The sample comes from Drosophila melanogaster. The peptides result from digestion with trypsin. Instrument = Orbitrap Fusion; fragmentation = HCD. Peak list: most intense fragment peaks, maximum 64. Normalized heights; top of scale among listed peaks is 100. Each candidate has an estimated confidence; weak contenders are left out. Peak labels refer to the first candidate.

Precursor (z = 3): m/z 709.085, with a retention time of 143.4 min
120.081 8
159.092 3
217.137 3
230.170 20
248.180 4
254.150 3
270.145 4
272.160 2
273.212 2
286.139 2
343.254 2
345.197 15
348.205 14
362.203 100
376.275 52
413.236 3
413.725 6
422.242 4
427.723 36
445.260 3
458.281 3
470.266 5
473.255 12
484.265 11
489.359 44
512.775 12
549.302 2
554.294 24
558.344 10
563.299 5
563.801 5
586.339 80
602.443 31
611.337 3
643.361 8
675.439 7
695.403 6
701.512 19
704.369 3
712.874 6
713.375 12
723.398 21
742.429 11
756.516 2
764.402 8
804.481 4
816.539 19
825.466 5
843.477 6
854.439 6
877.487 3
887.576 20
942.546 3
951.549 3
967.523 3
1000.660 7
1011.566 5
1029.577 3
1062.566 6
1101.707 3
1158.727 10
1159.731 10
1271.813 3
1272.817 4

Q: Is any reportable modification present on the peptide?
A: Yes, modified as follows: a TMT 6/10/11-plex tag on the N-terminus and a TMT 6/10/11-plex tag on K16.

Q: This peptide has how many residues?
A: The peptide is 16 residues long.

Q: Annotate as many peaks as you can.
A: 230.170: tag ion; 254.150: internal IGT-H2O; 272.160: internal IGT; 286.139: internal ADV; 345.197: b1; 362.203: b5++; 376.275: y1; 427.723: b6++; 445.260: a3; 473.255: b3; 484.265: b7++; 489.359: y2; 512.775: b8++; 554.294: b9-H2O++; 558.344: a4; 563.299: b9++; 563.801: b9++ iso1; 586.339: b4; 602.443: y3; 695.403: a5; 701.512: y4; 712.874: b12++; 723.398: b5; 816.539: y5; 854.439: b6; 887.576: y6; 967.523: b7; 1000.660: y7; 1101.707: y8; 1158.727: y9; 1159.731: y9 iso1; 1271.813: y10; 1272.817: y10 iso1

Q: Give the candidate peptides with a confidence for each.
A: [+229.1629]-DGALHMIGTLADVLLK[+229.1629], 99%

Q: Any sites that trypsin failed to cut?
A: It has none.